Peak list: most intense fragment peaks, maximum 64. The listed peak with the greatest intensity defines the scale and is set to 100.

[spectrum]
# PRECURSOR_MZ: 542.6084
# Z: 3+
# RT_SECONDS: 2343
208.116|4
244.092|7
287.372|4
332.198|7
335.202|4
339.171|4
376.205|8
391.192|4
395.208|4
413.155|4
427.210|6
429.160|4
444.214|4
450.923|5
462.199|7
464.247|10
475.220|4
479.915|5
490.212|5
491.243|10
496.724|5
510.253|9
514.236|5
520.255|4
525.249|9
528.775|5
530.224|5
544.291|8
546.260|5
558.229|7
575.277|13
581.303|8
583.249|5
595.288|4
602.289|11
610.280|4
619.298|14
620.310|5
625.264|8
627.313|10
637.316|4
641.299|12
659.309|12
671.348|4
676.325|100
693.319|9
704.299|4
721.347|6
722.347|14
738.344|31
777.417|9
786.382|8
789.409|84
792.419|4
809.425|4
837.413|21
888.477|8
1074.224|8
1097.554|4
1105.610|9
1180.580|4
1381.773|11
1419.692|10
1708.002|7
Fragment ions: y4+ = 491.243; y5+ +Q = 619.298; y6+ +G = 676.325; y7+ +I = 789.409; y7++ = 395.208; y8+ +V = 888.477; b3+ +AFL = 332.198; b5+ +DQ = 575.277; b6+ +Y = 738.344; b7+ +V = 837.413; y10-H2O++ = 581.303; int(DQ) = 244.092
Sequences that fit: {"AFLDQYVIGQDQTK": "99%"}
Precursor mass error: -3.9 ppm; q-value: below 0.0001; Protein: ATP-dependent Clp protease ATP-binding subunit ClpX (clpX, A0A1J7BT48); Organism: Flavobacterium johnsoniae; Measured neutral mass: 1624.803 Da

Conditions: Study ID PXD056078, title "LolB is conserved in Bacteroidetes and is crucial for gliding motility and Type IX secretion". Source species: Flavobacterium johnsoniae. Digestion: trypsin. Data acquired on timsTOF Pro.